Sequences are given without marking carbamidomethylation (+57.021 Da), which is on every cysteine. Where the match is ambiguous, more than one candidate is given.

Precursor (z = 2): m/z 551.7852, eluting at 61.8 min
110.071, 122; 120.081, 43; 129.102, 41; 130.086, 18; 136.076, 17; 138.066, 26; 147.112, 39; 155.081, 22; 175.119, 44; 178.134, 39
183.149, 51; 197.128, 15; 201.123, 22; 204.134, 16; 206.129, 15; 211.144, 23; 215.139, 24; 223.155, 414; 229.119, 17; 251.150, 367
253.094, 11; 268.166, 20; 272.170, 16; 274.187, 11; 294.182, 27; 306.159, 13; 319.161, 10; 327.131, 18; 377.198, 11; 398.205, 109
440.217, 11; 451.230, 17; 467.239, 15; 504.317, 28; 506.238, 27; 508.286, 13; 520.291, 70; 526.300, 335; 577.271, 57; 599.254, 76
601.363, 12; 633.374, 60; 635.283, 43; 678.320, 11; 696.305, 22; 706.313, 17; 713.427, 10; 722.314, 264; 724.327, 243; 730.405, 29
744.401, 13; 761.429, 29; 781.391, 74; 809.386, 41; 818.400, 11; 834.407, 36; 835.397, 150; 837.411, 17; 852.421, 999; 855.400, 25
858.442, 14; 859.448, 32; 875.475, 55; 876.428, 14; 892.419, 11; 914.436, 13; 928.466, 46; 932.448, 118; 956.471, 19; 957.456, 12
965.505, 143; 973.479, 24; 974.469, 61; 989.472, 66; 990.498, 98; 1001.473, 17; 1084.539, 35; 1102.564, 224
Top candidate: HLPNDPLFK with a sodium ion in place of a proton (+21.982 Da) (unlocalised), probability 0.90
Fragment annotation: immonium H 110.07, immonium F 120.08, y1-H2O 129.10, y1-NH3 130.09, y1 147.11, int(LP-CO) 183.15, int(LP) 211.14, a2 223.16, b2 251.15, y2 294.18, y4 504.32, b5 599.25, b6 696.31, int(PND[Cation:Na]PLF) 706.31, a7 781.39, b7 809.39, y7-H2O 834.41, y7-NH3 835.40, y7 852.42, y8 965.51, parent 1102.56

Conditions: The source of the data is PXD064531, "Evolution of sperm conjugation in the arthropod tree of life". The sample: organism: Cuerna striata; material: spermatostyles (pooled from several males); extract: SDS-PAGE gel slice, in-gel tryptic digest; fraction: gel slice 2. Protease for the digest: trypsin. Measured on Orbitrap Fusion Lumos.